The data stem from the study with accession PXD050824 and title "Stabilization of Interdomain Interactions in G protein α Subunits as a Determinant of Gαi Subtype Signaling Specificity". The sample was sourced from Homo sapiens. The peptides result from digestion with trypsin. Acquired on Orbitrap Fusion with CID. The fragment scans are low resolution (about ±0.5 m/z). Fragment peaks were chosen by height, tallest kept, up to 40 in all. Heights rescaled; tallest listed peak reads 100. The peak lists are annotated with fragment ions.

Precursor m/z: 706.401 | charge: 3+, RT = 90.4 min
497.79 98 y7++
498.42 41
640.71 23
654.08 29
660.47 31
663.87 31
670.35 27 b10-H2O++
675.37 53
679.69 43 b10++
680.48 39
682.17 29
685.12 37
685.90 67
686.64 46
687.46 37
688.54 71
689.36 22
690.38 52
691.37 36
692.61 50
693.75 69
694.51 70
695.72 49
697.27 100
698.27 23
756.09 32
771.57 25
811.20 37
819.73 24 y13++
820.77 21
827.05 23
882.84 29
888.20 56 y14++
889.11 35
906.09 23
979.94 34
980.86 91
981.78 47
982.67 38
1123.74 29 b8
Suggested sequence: [+229.1629]-LHQLSSIDFSGGNRK[+229.1629] - strong
Formula: C87[13C]8H155N25[15N]2O27; Calculated mass: 2116.1795 Da; Backbone bonds with an ion: 4 of 14; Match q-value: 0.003; Protein: Low-density lipoprotein receptor-related protein 8 (LRP8, Q14114); Species: Homo sapiens; Neutral mass: 2116.181 Da